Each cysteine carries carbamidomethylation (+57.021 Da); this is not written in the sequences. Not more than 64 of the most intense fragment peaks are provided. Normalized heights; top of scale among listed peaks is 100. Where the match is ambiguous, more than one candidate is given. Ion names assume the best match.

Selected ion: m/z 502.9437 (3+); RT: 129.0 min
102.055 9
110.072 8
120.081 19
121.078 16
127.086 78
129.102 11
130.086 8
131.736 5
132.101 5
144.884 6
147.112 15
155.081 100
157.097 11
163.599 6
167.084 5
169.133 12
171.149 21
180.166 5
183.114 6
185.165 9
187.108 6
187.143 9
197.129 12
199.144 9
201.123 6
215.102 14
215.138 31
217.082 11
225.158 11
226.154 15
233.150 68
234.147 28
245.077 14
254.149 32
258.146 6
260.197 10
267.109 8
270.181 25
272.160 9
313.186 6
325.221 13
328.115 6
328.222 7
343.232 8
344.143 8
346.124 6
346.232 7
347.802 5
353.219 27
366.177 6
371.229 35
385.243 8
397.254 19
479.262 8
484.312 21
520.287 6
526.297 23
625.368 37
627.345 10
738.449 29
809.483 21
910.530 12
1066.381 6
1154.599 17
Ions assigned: 147.112 y1 +K, 260.197 y2 +L, 397.254 y3 +H, 526.297 y4 +E, 625.368 y5 +V, 313.186 y5++, 738.449 y6 +L, 809.483 y7 +A, 910.530 y8 +T, 520.287 y9++ +E, 1154.599 y10 +D, 627.345 y11++ +V, 155.081 b2 +GP, 254.149 b3 +V, 353.219 b4 +V, 129.102 y1-H2O, 130.086 y1-NH3, 127.086 a2, 226.154 a3, 325.221 a4, 169.133 int PV-CO, 171.149 int VV-CO, 187.108 int VD-CO, 197.129 int PV, 199.144 int VV, 215.102 int VD, 217.082 int DE-CO, 245.077 int DE, 267.109 int EH, 328.115 int DET-H2O, 344.143 int VDE, 346.124 int DET, 366.177 int VEH, 385.243 int TALV, 479.262 int LVEH, 102.055 Imm-E, 110.072 Imm-H
Candidate peptides:
* GPVVDETALVEHLK: confident, 99%
Molecular formula: C67H111N17O22
Theoretical neutral mass: 1505.8090 Da
Precursor error: +0.2 ppm
Share of listed intensity explained: 63%
Cleavages seen: 12 of 13
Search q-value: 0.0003
Protein: glycerate dehydrogenase (LOC112294925, A9RE03)
Location: 275-288
Observed mass: 1505.809 Da
Residues the ladder does not order: G1-P2

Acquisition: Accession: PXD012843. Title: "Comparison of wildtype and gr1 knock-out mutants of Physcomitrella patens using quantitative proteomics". The biological material was derived from Physcomitrium patens. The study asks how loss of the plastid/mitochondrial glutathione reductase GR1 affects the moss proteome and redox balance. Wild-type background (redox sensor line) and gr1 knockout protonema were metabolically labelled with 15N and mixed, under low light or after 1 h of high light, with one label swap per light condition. The sample: material: protonema; treatment: high light; time: 1 h; mixed genotypes: wild type background (plastid roGFP2 sensor line) and gr1 knockout. The peptides result from digestion with trypsin. The peptide ions were fragmented by HCD; the mass spectrometer was Q Exactive.